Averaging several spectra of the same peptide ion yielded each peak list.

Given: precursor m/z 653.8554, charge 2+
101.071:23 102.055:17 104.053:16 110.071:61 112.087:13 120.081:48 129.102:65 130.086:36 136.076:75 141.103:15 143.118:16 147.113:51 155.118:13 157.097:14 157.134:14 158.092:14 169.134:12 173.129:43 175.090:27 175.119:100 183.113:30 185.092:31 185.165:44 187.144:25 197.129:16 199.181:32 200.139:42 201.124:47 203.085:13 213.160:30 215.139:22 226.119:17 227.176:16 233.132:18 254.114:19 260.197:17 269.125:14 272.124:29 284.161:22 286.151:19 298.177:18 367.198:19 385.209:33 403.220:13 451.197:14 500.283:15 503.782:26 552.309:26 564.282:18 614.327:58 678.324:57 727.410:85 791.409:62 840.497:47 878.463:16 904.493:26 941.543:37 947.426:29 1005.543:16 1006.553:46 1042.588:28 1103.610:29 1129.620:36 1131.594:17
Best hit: ISTTLLNLM[Oxidation]ER (99%)
Modified residues: oxidation on M9
Monoisotopic mass: 1305.6962 Da
Protein match: 3-ketoacyl-CoA thiolase FadA (fadA, P21151)
Taxon: Escherichia coli
Stretches of unproven order: I1-S2, M9-E10
Ions assigned:
101.071 23 ?
102.055 17 Imm-E
104.053 16 Imm-M
110.071 61 ?
112.087 13 Imm-R-NH3
120.081 48 ?
129.102 65 ?
130.086 36 ?
136.076 75 ?
141.103 15 ?
143.118 16 ?
147.113 51 ?
155.118 13 ?
157.097 14 ?
157.134 14 ?
158.092 14 y1-NH3
169.134 12 ?
173.129 43 a2
175.090 27 ?
175.119 100 y1
183.113 30 b2-H2O
185.092 31 ?
185.165 44 ?
187.144 25 ?
197.129 16 ?
199.181 32 ?
200.139 42 ?
201.124 47 b2
203.085 13 ?
213.160 30 ?
215.139 22 ?
226.119 17 ?
227.176 16 ?
233.132 18 ?
254.114 19 ?
260.197 17 ?
269.125 14 ?
272.124 29 ?
284.161 22 b3-H2O
286.151 19 y2-H2O
298.177 18 ?
367.198 19 ?
385.209 33 b4-H2O
403.220 13 b4
451.197 14 y3
500.283 15 y4-CH4SO
503.782 26 ?
552.309 26 ?
564.282 18 y4
614.327 58 y5-CH4SO
678.324 57 y5
727.410 85 y6-CH4SO
791.409 62 y6
840.497 47 y7-CH4SO
878.463 16 ?
904.493 26 y7
941.543 37 y8-CH4SO
947.426 29 ?
1005.543 16 y8
1006.553 46 ?
1042.588 28 y9-CH4SO
1103.610 29 ?
1129.620 36 y10-CH4SO
1131.594 17 ?

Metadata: In terms of species, the sample is from Escherichia coli. MS/MS fragmentation: HCD.